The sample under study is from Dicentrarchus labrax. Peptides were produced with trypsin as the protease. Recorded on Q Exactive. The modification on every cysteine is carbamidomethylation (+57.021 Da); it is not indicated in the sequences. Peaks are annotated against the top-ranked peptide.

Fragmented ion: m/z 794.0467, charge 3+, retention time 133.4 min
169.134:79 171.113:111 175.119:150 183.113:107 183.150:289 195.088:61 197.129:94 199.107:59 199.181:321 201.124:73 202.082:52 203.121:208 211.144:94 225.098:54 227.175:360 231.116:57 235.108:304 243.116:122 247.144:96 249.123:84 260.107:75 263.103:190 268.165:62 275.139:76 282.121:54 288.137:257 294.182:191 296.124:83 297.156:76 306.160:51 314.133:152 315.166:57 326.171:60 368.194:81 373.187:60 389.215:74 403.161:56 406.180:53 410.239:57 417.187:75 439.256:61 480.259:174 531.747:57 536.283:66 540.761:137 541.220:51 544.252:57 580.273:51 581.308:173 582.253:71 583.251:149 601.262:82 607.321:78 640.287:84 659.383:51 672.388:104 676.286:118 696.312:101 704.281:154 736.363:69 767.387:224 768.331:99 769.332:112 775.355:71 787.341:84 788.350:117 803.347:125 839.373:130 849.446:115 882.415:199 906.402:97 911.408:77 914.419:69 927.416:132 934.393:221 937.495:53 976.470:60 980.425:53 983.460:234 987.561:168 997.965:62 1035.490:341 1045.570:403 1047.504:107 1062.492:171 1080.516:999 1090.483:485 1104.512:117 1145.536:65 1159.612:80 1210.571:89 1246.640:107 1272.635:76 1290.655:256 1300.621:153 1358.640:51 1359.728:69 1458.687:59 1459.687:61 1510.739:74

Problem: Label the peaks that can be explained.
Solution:
SHG internal 282.121
b3 288.137
y2 294.182
PTD-H2O internal 296.124
PTD internal 314.133
TDW internal 403.161
y3 480.259
y8^2+ 540.761
y4 581.308
PTDWT internal 601.262
y5 767.387
PTDWTW internal 787.341
y6 882.415
b9 927.416
y7 983.460
a10 1062.492
y8 1080.516
b10 1090.483
y10-H2O 1272.635
y10 1290.655
b12 1300.621
y12 1510.739

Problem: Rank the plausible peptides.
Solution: GVMVCVSHGYPLPTDWTWFK - 99%

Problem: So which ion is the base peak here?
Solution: The peak at m/z 1080.516 belongs to y8, i.e. the last 8 residues (PTDWTWFK), charge 1+.

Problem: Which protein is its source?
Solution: Basigin (A0A8C4FE14), residues 127 to 146.